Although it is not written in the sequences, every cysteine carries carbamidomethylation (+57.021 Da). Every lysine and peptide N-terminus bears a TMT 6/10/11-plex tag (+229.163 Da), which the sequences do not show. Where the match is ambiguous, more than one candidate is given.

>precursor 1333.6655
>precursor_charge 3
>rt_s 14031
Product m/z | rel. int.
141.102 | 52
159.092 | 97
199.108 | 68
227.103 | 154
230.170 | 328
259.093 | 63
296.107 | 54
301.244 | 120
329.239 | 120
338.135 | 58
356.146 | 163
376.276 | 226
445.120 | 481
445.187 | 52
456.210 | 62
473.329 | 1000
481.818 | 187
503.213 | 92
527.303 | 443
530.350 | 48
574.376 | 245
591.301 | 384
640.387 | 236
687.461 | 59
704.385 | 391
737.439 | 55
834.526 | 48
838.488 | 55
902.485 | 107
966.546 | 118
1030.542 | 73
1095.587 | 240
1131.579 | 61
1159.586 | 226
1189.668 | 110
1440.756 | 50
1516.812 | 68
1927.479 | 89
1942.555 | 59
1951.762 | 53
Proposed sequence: VM[+15.9949]DLPTQEPALGTTCYASGWGSIEPEEFLTPK 0.90
Chemical formula: C173[13C]8H278N38[15N]2O57S2; Mass error: +0.3 ppm; Taxon: Homo sapiens; Stretches of unproven order: M2-D3, P5-T6, P9-L11, G12-E24, P25-E27
Ions assigned: 376.276 (y(1)+) | 473.329 (y(2)+) | 574.376 (y(3)+) | 687.461 (y(4)+) | 834.526 (y(5)+) | 1189.668 (y(8)+) | 329.239 (b(1)+) | 591.301 (b(3)+) | 704.385 (b(4)+) | 902.485 (b(6)+) | 1030.542 (b(7)+) | 1159.586 (b(8)+) | 1440.756 (b(11)+) | 527.303 (b(3)-CH4SO+) | 640.387 (b(4)-CH4SO+) | 737.439 (b(5)-CH4SO+) | 838.488 (b(6)-CH4SO+) | 966.546 (b(7)-CH4SO+) | 1095.587 (b(8)-CH4SO+) | 301.244 (a(1)+) | 199.108 (PT internal) | 227.103 (EP internal) | 259.093 (EE internal) | 338.135 (EPE-H2O internal) | 356.146 (EPE internal) | 456.210 (PTQE internal) | 503.213 (PEEF internal) | 159.092 (immonium W) | 230.170 (tag ion)

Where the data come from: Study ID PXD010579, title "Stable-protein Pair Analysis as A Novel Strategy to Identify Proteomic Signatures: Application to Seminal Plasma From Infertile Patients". This sample is of Homo sapiens origin. The study sought seminal plasma proteome signatures of infertile men grouped by semen parameters (normozoospermic, asthenozoospermic, oligozoospermic, azoospermic; 4 each). It used TMT 10-plex quantification in two multiplex pools, each with 8 patient samples plus a pooled internal control, and analysed stable-protein pairs. The single deposited run is one multiplexed pool mixing several patient groups. Sample conditions: material: seminal plasma. The protease used was trypsin. Note that the data were acquired on LTQ Orbitrap Velos with HCD fragmentation.